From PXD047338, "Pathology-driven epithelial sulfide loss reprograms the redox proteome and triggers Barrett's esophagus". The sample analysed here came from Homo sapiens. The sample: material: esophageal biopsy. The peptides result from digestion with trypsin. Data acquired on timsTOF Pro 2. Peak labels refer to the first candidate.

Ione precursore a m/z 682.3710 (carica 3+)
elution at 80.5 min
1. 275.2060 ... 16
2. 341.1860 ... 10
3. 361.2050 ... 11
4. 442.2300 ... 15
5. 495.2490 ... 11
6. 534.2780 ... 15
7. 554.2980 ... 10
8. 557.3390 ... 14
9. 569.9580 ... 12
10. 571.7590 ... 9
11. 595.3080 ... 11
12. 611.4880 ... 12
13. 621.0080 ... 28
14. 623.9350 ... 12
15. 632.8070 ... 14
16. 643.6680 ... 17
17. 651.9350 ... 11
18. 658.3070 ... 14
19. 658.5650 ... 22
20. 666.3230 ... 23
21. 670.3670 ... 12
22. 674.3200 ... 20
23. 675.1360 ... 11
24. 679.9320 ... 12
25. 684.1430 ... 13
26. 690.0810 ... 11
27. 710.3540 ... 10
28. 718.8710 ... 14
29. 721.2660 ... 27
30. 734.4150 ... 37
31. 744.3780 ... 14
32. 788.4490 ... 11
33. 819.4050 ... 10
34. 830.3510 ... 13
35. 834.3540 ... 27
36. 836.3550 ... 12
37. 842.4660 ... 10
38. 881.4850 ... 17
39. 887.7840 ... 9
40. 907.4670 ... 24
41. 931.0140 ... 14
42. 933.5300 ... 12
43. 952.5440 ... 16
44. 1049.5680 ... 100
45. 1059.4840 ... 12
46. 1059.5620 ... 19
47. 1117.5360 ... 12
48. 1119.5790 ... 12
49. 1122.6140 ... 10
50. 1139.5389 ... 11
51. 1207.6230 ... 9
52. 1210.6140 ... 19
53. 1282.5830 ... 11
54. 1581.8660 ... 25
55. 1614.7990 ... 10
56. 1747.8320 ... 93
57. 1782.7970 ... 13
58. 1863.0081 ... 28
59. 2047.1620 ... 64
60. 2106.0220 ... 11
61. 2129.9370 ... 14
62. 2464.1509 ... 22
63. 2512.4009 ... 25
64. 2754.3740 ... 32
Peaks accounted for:
y2 +KK: 275.2060
y6: 734.4150
y7 +F: 881.4850
y9 +PA: 1049.5680
y11 +SA: 1207.6230
y18(2+): 931.0140
y18(3+): 621.0080
y11-H2O(2+): 595.3080
b10-H2O: 907.4670
Best candidate: PSPAISVSVSAPAFYAPQKK
Probability: 85%
Runners-up: none found
PTMs: none
Molecular formula: C95H149N23O27
Theoretical neutral mass: 2044.0993 Da
Precursor mass error: -4.0 ppm
Share of listed intensity explained: 21%
Bonds covered: 6 of 19
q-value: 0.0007
Source protein: Zyxin (ZYX, Q15942)
Residues: 6-25
Order not shown by the fragments: P1-S2, P3-V9, S10-A11, P12-A13, Y15-Q18